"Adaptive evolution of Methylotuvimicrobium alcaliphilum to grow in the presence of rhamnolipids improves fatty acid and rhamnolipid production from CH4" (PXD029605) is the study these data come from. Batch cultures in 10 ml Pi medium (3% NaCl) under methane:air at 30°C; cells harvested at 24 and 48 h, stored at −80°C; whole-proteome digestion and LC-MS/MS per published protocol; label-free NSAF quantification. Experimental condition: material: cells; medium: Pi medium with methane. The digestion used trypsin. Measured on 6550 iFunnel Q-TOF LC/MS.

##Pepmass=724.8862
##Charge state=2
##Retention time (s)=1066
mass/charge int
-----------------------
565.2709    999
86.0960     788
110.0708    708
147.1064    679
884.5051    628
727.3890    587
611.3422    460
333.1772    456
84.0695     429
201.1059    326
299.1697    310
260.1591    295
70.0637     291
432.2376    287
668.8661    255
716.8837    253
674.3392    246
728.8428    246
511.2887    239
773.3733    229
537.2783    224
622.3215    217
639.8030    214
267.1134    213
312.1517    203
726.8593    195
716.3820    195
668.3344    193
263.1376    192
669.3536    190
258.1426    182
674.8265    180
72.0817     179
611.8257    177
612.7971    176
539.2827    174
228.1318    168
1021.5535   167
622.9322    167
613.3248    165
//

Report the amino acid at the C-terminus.
K = lysine.

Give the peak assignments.
333.1772 y3 | 432.2376 y4 | 884.5051 y8 | 1021.5535 y9 | 511.2887 y9++ | 228.1318 b2 | 299.1697 b3 | 565.2709 b5 | 258.1426 y2-H2O | 537.2783 a5 | 716.3820 precursor-NH3++ | 70.0637 P immonium | 72.0817 V immonium | 86.0960 L/I immonium | 110.0708 H immonium | 716.8837 precursor-NH3++ 13C

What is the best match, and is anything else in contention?
LNAEHPIEIVGEK
Reliability: very strong, 99%
Close rivals: nothing close

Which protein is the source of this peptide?
Ketol-acid reductoisomerase (NADP(+)) (ilvC, G4STI0), residues 307 to 319.

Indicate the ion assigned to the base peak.
m/z: 565.2709 | Ion: b5 | Description: the first 5 residues (LNAEH), charge 1+

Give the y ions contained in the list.
y3, y4, y8 and y9.

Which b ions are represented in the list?
b2, b3 and b5.